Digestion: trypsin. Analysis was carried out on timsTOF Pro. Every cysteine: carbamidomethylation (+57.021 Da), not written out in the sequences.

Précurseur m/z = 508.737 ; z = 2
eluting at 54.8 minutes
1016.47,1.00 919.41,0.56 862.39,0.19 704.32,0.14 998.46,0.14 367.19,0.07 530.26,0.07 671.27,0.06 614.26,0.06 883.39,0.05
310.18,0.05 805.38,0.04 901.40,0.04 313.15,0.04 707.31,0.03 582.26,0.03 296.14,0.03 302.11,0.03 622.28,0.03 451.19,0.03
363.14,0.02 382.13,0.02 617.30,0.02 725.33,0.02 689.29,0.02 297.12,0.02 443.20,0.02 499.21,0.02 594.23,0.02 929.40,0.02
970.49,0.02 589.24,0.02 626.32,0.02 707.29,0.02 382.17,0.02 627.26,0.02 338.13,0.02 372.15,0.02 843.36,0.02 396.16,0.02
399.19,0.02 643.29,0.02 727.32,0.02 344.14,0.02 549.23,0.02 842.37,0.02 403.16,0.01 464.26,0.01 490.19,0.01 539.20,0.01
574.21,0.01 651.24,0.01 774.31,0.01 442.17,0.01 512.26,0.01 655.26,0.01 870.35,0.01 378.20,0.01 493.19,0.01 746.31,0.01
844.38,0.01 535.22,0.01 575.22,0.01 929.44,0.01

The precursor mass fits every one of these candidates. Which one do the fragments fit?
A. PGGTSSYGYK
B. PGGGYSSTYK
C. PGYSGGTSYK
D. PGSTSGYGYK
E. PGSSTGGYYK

A (PGGTSSYGYK).

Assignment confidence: 99%
Explained peaks: 310.18 is y2 +YK, 367.19 is y3 +G, 530.26 is y4 +Y, 617.30 is y5 +S, 704.32 is y6 +S, 805.38 is y7 +T, 862.39 is y8 +G, 919.41 is y9 +G, 313.15 is b4, 707.29 is b8, 870.35 is b9 +Y, 844.38 is y8-H2O, 901.40 is y9-H2O, 382.17 is b5-H2O, 689.29 is b8-H2O, 842.37 is a9, 1016.47 is parent, 338.13 is internal SSY